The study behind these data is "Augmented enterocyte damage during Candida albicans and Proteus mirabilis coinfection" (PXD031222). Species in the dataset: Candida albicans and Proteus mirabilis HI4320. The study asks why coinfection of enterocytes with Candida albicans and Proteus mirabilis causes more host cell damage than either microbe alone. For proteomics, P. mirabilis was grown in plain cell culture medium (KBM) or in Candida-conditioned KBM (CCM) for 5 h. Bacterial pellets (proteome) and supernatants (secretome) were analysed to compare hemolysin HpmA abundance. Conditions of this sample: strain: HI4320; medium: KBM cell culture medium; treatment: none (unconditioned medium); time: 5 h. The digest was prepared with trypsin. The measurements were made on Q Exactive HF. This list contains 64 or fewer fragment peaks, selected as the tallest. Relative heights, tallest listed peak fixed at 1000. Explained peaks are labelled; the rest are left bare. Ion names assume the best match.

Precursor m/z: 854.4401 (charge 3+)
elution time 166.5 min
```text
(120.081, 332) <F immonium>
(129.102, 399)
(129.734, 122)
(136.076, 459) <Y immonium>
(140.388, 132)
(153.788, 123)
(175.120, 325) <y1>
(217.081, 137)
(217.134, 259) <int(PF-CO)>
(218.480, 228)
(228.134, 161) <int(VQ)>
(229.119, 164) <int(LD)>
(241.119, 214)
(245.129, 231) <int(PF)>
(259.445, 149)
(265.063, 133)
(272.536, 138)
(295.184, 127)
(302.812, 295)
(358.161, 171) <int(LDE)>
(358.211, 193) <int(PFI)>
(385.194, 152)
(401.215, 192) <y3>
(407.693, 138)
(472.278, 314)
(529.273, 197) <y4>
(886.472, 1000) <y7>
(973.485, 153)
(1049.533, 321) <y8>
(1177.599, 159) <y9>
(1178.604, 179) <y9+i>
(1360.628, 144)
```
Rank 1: VMGNQTLLDELAVQYPFIQPER
Confidence in the match: fairly confident
Monoisotopic mass: 2560.2996 Da
Explained intensity: 58%
Cleavages seen: 6 of 21
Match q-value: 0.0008
Source protein: UDP-N-acetylglucosamine 2-epimerase (rffE, B4F1V9)
Location: 184-205
Taxon: Proteus mirabilis